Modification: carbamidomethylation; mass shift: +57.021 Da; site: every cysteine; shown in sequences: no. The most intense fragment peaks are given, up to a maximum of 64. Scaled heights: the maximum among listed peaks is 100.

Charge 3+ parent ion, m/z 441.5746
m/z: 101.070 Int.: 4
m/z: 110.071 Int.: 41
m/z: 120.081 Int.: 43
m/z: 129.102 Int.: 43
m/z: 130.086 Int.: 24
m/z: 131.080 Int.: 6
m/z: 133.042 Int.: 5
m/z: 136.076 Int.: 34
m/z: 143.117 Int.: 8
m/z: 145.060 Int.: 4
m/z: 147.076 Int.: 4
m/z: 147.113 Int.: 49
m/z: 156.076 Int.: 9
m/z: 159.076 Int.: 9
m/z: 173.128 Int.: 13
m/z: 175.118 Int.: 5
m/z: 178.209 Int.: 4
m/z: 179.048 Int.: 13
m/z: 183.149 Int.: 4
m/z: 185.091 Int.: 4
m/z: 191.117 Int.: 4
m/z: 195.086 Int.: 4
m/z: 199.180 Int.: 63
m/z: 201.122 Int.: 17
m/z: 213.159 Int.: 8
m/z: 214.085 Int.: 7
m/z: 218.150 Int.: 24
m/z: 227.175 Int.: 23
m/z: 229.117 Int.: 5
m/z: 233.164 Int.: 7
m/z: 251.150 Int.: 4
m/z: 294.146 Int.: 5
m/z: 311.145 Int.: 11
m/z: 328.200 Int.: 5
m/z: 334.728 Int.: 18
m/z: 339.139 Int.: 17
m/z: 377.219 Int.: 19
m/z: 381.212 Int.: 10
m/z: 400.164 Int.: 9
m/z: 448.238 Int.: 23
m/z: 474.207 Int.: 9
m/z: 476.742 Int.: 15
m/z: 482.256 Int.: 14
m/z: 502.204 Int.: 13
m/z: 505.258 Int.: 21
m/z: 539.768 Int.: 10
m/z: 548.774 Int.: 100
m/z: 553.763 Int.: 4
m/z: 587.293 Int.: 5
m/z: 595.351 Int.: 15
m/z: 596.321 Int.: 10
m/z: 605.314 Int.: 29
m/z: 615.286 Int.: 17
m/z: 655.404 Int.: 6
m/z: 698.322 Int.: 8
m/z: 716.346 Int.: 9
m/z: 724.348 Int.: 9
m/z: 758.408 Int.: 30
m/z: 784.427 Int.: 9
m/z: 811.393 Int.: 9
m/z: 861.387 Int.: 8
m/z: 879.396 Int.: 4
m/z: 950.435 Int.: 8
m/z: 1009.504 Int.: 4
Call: ILSGGHYITYAK [99%]
Calculated mass: 1321.7030 Da
Precursor error: -0.8 ppm
Measured neutral mass: 1321.702 Da
Assignments: {"y10++": 548.774, "a2": 199.180, "y1": 147.113, "y1-H2O": 129.102, "Imm-H": 110.071, "Imm-Y": 136.076, "y6": 758.408, "y11++": 605.314, "y2": 218.150, "y1-NH3": 130.086, "y7++": 448.238, "b2": 227.175, "y9++": 505.258, "SGGH internal": 339.139, "y2-NH3": 201.122, "y5": 595.351, "y8++": 476.742, "y4": 482.256, "y10-H2O++": 539.768, "y3": 381.212, "SG internal": 145.060, "y9": 1009.504, "GH internal": 195.086}

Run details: Experimental condition: run type: standard; material: synthetic tryptic peptide pool. Mass spectrometer Orbitrap Fusion ETD, fragmentation HCD. Sample: chemically synthesised peptides.